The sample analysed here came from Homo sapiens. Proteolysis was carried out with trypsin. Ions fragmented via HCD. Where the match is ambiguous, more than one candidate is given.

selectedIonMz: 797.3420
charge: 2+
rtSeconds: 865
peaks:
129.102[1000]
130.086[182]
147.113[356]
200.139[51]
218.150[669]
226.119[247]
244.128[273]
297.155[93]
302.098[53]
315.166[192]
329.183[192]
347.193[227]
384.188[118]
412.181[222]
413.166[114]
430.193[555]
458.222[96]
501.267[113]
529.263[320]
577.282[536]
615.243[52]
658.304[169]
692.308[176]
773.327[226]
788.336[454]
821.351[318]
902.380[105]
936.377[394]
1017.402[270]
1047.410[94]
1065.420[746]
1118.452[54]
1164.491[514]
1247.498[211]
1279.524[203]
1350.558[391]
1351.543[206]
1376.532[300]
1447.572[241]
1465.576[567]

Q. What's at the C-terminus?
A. Lysine [K].

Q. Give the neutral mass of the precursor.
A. Result 1592.669 Da; calc: (m/z − 1.00728) × 2.

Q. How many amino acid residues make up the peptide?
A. The peptide is 14 residues long.

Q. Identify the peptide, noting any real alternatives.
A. KDADVEDEDTEEAK, probability 99%

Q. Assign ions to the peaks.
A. y1-H2O (129.102) | y1-NH3 (130.086) | y1 (147.113) | y2-H2O (200.139) | y2 (218.150) | b2-H2O (226.119) | b2 (244.128) | b3-H2O (297.155) | DAD internal (302.098) | b3 (315.166) | y3-H2O (329.183) | y3 (347.193) | b4-H2O (412.181) | b4-NH3 (413.166) | b4 (430.193) | y4-H2O (458.222) | a5 (501.267) | b5 (529.263) | y5 (577.282) | b11-H2O++ (615.243) | b6 (658.304) | y6 (692.308) | b7 (773.327) | prec-H2O++ (788.336) | y7 (821.351) | b8 (902.380) | y8 (936.377) | b9 (1017.402) | y9-H2O (1047.410) | y9 (1065.420) | b10 (1118.452) | y10 (1164.491) | b11 (1247.498) | y11 (1279.524) | y12 (1350.558) | b12 (1376.532) | b13 (1447.572) | y13 (1465.576)

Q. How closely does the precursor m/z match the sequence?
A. The theoretical m/z is 797.3418, which gives an error of +0.3 ppm.

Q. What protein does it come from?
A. RNA helicase aquarius (AQR, O60306), residues 762 to 775.

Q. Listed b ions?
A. b2, b3, b4, b5, b6, b7, b8, b9, b10, b11, b12 and b13.

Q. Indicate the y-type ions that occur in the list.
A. y1, y2, y3, y5, y6, y7, y8, y9, y10, y11, y12 and y13.